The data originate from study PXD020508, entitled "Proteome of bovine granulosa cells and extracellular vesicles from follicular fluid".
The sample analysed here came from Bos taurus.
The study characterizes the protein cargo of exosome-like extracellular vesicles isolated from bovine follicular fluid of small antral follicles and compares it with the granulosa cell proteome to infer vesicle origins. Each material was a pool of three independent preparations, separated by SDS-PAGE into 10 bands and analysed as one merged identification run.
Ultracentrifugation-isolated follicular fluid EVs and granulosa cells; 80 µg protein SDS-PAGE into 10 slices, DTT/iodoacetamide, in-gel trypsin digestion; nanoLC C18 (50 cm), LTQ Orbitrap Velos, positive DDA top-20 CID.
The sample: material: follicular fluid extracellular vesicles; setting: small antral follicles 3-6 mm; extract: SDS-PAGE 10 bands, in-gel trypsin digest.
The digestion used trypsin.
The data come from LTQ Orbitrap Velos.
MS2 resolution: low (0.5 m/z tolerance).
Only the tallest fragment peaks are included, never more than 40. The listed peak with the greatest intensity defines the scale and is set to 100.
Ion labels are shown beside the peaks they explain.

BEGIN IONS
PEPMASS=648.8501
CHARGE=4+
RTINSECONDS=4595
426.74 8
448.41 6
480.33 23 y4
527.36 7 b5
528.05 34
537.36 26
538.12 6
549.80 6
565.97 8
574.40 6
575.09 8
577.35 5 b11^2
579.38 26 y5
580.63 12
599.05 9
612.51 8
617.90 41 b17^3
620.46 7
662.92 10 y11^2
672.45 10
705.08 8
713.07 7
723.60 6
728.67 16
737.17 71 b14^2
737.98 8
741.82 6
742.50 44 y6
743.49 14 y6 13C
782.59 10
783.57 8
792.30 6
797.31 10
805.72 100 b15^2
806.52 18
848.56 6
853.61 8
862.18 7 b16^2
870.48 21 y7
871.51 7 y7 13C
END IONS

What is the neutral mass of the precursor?
2591.371 Da, from (m/z − 1.00728) × 4.

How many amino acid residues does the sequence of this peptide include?
23 residues.

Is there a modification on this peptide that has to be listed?
None to report.

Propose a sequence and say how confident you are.
RVTGIITQGARDFGHIQYVAAYR
Assignment confidence: 0.99